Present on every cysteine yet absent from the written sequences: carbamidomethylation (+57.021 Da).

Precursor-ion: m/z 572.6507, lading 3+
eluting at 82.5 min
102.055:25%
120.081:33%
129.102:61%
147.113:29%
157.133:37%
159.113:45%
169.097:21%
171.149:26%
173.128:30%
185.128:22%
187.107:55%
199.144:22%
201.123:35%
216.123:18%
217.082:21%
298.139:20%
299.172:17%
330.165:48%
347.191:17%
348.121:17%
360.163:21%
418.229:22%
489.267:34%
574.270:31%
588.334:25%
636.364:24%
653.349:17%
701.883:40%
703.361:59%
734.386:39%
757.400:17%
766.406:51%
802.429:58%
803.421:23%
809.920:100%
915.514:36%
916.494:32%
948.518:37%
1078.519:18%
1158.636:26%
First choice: LANLLLSEIKGEEMR 0.60
Precursor neutral mass: 1714.930 Da
Peak labels:
102.055: immonium E
157.133: a2+
185.128: b2+
299.172: b3+
757.400: y13-H2O++
766.406: y13++
1078.519: y9+
Probably mixed in: VSEMIDKLVDVAAAEK, charge 3, m/z 573.30; its peaks: y1+ 147.113, b2+ 187.107, y3+ 347.191, y4+ 418.229, y5+ 489.267, y6+ 588.334, y7+ 703.361, y8+ 802.429, y9+ 915.514, y11+ 1158.636

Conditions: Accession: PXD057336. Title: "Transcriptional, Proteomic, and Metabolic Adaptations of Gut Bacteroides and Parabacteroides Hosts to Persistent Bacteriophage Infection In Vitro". The digesting enzyme was trypsin. Note that the data were acquired on Orbitrap Exploris 480 with HCD fragmentation.